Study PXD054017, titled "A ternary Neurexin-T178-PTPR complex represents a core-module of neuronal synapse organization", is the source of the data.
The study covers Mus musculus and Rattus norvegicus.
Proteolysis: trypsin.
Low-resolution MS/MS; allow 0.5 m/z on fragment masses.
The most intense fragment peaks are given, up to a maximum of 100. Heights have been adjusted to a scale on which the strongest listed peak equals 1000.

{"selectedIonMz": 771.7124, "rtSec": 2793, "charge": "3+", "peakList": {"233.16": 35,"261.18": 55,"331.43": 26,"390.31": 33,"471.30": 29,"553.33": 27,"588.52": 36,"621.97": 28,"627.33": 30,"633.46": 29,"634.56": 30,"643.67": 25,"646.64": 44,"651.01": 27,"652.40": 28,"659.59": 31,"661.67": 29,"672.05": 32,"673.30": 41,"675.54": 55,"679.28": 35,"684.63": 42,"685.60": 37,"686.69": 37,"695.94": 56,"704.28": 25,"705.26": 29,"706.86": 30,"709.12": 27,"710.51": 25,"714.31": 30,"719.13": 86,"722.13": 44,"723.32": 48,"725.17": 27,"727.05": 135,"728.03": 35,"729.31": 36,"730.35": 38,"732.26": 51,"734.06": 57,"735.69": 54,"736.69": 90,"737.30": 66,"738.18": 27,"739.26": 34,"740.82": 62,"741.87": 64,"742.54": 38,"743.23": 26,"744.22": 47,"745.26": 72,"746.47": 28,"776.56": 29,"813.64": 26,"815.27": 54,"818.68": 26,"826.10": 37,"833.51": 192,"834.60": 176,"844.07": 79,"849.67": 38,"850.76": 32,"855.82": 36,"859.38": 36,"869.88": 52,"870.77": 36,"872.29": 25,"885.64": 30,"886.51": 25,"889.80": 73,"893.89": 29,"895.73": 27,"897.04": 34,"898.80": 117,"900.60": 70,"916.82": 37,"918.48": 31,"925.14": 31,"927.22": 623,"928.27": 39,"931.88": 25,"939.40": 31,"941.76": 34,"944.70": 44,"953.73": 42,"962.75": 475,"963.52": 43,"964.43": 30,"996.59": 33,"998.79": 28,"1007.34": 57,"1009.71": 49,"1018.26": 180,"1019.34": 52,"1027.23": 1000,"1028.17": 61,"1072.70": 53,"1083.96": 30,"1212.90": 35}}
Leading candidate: FIEAGQYNSH(+57.02)LYGTSVQSVR, probability 70% / something else, probability 30%
Neutral mass: 2312.115 Da
Fragment ions: 261.18 is b2, 390.31 is b3, 588.52 is y5, 675.54 is y6, 776.56 is y7, 833.51 is y8, 898.80 is y15^2, 927.22 is y16^2, 962.75 is y17^2, 996.59 is y9, 1018.26 is y18-18^2, 1027.23 is y18^2